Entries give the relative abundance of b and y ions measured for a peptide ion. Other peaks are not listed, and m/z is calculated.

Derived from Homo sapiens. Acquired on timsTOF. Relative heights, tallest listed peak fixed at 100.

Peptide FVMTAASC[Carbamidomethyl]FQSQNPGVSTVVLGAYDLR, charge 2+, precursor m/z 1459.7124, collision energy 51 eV
403.230	53	y3
479.232	100	b4
550.269	40	b5
566.293	50	y4
694.352	75	y6
906.504	50	y8
1005.573	25	y9
1015.438	40	b9
1143.496	61	b10
1193.652	99	y11
1358.587	41	b12
1446.795	40	y14
1472.630	48	b13

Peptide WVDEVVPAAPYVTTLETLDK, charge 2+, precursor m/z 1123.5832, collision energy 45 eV
262.140	21	y2
375.224	16	y3
401.182	17	b3
476.271	19	y4
530.225	16	b4
629.293	61	b5
728.361	100	b6
819.446	12	y7
825.414	12	b7
896.451	11	b8
920.494	7	y8
967.488	10	b9
1019.562	11	y9
1279.678	19	y11
1326.673	9	b12
1350.715	8	y12
1421.752	7	y13
1518.805	29	y14
1617.873	10	y15

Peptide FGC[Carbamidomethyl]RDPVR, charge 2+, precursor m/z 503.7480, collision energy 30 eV
371.240	100	y3
486.267	35	y4
636.256	88	b5
642.368	16	y5
832.377	17	b7

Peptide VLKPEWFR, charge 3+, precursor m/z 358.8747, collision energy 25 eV
322.187	10	y2
341.255	27	b3
367.685	45	y5(2+)
508.267	43	y3
637.309	27	y4
734.362	100	y5
862.457	16	y6